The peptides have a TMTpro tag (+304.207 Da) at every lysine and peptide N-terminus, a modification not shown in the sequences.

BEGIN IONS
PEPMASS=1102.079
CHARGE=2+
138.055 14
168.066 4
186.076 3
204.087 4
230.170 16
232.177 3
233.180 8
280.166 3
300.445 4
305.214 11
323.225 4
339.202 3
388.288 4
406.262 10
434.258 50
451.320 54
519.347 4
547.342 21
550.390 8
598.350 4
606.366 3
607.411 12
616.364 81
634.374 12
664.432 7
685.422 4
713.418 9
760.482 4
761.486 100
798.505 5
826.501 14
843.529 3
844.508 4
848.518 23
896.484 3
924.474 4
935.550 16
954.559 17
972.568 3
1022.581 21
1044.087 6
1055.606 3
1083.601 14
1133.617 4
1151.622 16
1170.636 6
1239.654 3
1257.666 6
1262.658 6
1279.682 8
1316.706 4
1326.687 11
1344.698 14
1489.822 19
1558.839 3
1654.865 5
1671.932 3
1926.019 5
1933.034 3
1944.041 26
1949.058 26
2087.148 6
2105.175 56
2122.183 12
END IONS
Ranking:
- ELS(ph)PLQESSSPGGVK: 99%
PTMs: phosphorylation on S3 | Elemental formula: C80[13C]14H158N19[15N]4O34P | Monoisotopic mass: 2202.1430 Da | Share of listed intensity explained: 68% | Cleavages seen: 13 of 14 | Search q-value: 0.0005 | From protein: Myosin light chain kinase 3 (MYLK3, Q32MK0)
Explained peaks:
  761.486 y5+
  616.364 b3-H3PO4+
  451.320 y1+
  434.258 b1+
  848.518 y6+
  547.342 b2+
  1022.581 y8+
  1489.822 y12+
  954.559 b6-H3PO4+
  1151.622 y9+
  935.550 y7+
  1083.601 b7-H3PO4+
  826.501 b5-H3PO4+
  1344.698 b10-H3PO4+
  607.411 y3+
  305.214 whole tag
  406.262 a1+
  713.418 b4-H3PO4+
  550.390 y2+
  1279.682 y10+
  664.432 y4+
  1257.666 b9-H3PO4+
  1170.636 b8-H3PO4+
  1262.658 y10-NH3+
  1654.865 b14-H3PO4+
  1133.617 y9-H2O+
  519.347 a2+
  924.474 b5+
  339.202 PLQ internal
  1558.839 y13-H3PO4+
  1671.932 y14-H3PO4+
  896.484 a5+

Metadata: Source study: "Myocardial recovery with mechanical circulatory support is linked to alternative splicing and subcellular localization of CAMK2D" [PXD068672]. Sample organism: Homo sapiens. SP3 digestion with Lys-C/trypsin, serial TiO2 then Fe-NTA phosphopeptide enrichment, TMTpro labelling, high-pH reversed-phase fractionation into 12 fractions, nanoLC C18 on Q Exactive HF-X, MS2 by HCD. Experimental condition: material: left ventricular myocardium. Protein cleavage by trypsin. Spectra from Q Exactive HF-X. Fragment peaks have been charge-reduced to 1+ wherever their charge could be determined.